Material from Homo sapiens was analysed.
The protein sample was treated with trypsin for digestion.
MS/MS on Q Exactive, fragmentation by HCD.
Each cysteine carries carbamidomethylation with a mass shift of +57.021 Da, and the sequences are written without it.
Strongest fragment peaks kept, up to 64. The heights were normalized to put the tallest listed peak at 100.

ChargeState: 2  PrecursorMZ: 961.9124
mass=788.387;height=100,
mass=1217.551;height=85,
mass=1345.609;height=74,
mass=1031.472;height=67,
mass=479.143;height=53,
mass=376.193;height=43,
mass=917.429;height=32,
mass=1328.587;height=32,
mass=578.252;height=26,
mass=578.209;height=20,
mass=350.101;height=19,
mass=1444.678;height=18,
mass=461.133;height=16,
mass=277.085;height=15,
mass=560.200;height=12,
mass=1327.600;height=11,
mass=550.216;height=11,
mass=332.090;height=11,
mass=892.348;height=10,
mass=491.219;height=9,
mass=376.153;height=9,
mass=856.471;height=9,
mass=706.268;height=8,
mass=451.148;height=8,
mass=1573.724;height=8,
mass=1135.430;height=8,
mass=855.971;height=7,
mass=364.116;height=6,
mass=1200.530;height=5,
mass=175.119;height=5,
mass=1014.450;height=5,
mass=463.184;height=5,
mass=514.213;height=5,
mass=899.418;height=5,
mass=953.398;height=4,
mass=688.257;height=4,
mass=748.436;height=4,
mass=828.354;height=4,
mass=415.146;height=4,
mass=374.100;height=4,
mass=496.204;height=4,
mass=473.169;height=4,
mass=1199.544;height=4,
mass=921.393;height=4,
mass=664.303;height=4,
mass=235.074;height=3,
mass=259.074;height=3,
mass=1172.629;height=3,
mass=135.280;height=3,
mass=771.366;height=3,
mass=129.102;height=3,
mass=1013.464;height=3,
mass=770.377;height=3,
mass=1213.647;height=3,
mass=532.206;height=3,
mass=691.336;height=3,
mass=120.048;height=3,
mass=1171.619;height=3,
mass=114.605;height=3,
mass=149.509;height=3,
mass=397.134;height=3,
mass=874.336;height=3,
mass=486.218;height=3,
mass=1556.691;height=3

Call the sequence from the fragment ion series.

Precursor: m/z 961.9124; charge: 2+; neutral mass: 1921.810 Da.

Reading from the C-terminal end, the y series starts at water plus a proton (19.018):
y1 175.119: +156.101 = R
y? 376.193: +201.074 = tentatively N + S, order unknown
y? 491.219: +115.026 = D
y? 578.252: +87.033 = S
y? 691.336: +113.084 = L/I
y? 788.387: +97.051 = P
y? 917.429: +129.042 = E
y? 1031.472: +114.043 = N
y? 1217.551: +186.079 = W
y? 1345.609: +128.058 = Q
y? 1444.678: +99.069 = V
y? 1573.724: +129.046 = E
Step from the last y ion to MH+: 349.09 = a gap, not read here

b-ion series, N-terminus onward, starting at 1.007 (a proton):
b? 350.101: +349.094 = a gap, not read here
b? 479.143: +129.042 = E
b? 578.209: +99.066 = V
b? 706.268: +128.059 = Q
b? 892.348: +186.080 = W
b? 1135.430: +243.082 = tentatively D + Q, or E + N, or G + W, order unknown

The steps fix <gap 349.094>EVQWNEPLSD<gap 201.074>R, where a mass stands for residues that they leave open. L = Leu or Ile.

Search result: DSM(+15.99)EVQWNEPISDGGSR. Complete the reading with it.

349.094 = DSM(+15.99) (calculated 349.094)
201.074 = GGS (calculated 201.075)
Peptide mass: 1921.811 Da (calculated).

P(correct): 99%
Peaks accounted for:
788.387 → y8
1217.551 → y11
1345.609 → y12
1031.472 → y10
479.143 → b4
376.193 → y4
917.429 → y9
1328.587 → y12-NH3
578.252 → y6
578.209 → b5
350.101 → b3
1444.678 → y13
461.133 → b4-H2O
277.085 → internal-M(+15.99)E
560.200 → b5-H2O
1327.600 → y12-H2O
550.216 → a5
332.090 → b3-H2O
892.348 → b7
491.219 → y5
376.153 → internal-M(+15.99)EV
706.268 → b6
451.148 → a4
1573.724 → y14
1135.430 → b9
364.116 → internal-SM(+15.99)E
1200.530 → y11-NH3
175.119 → y1
1014.450 → y10-NH3
463.184 → internal-SM(+15.99)EV
514.213 → b5-CH4SO
899.418 → y9-H2O
953.398 → precursor-NH3²⁺
688.257 → b6-H2O
828.354 → b7-CH4SO
415.146 → b4-CH4SO
1199.544 → y11-H2O
664.303 → y12-H2O²⁺
235.074 → internal-SM(+15.99)
259.074 → internal-M(+15.99)E-H2O
771.366 → y8-NH3
1013.464 → y10-H2O
770.377 → y8-H2O
691.336 → y7
874.336 → b7-H2O
1556.691 → y14-NH3